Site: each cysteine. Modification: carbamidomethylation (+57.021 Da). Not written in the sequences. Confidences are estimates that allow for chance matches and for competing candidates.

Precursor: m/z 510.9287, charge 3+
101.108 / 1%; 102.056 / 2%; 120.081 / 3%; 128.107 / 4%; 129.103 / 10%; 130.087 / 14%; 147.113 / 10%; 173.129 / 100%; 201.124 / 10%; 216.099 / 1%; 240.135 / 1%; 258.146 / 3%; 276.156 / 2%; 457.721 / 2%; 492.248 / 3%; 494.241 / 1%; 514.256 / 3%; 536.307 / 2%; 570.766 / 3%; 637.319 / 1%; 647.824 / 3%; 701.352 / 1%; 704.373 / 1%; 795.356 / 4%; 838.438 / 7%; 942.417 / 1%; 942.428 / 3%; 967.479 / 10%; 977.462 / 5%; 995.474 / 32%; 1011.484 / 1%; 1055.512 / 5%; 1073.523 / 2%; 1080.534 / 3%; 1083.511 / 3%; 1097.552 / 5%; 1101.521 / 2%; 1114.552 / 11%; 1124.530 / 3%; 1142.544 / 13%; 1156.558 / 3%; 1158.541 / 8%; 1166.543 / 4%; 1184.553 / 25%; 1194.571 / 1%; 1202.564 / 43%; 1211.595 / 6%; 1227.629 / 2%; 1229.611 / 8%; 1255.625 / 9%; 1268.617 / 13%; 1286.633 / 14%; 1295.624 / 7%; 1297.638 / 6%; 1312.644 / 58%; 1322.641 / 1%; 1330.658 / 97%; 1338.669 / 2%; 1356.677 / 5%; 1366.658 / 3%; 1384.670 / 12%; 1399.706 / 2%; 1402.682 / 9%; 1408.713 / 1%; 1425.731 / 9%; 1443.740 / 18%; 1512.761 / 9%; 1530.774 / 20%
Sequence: SLTNSVLIEFLEK and a calcium ion in place of two protons (+37.947 Da), position not fixed by the fragments
Estimated probability: 90%
Species: Trypanosoma brucei
Precursor neutral mass: 1529.764 Da
Assigned peaks: 173.13: a2, 1330.66: y11, 1312.64: y11-H2O, 995.47: b9, 1530.77: prec, 1443.74: y12, 130.09: y1-NH3, 1142.54: b10, 1384.67: b12, 1114.55: a10, 129.10: y1-H2O, 147.11: y1, 201.12: b2, 967.48: a9, 1425.73: y12-H2O, 1255.63: b11, 1229.61: y10, 1211.60: y10-H2O, 977.46: b9-H2O, 1356.68: a12, 1097.55: y9-H2O, 1366.66: b12-H2O, 258.15: y2-H2O, 1124.53: b10-H2O, 120.08: Imm-F, 102.06: Imm-E, 1227.63: a11, 536.31: y4, 276.16: y2, 101.11: Imm-K, 216.10: internal TN

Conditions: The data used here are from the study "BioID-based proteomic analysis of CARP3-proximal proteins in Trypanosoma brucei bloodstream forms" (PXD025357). Organism: Trypanosoma brucei. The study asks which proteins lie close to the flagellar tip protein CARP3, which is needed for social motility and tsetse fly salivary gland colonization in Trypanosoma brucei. Recorded for this sample: material: cells; time: bloodstream form. Proteins were digested with trypsin. MS instrument: Q Exactive. Fragments with a clear isotope pattern were recalculated as singly charged ions.